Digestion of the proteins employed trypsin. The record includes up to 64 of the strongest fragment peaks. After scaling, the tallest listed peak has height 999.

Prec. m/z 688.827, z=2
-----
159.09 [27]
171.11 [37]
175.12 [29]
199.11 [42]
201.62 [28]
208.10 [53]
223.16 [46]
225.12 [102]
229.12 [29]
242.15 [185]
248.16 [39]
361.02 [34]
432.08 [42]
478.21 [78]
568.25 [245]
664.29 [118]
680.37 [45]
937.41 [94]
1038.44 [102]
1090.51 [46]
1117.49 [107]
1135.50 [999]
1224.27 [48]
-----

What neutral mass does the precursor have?
Mass (neutral) 1375.639 Da, computed as (m/z − 1.00728) × 2.

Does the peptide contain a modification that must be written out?
Negative.

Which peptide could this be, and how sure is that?
LQPTSWWSEDK
Reliability: 99%

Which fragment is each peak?
imm(W) (159.09), internal PT-CO (171.11), internal PT (199.11), b2-NH3 (225.12), b2 (242.15), y4 (478.21), y9²⁺ (568.25), y5 (664.29), y7 (937.41), y8 (1038.44), y9-H2O (1117.49), y9 (1135.50)

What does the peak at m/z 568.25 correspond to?
The peak at m/z 568.25 is assigned to y9²⁺, which represents the last 9 residues (PTSWWSEDK), charge 2+.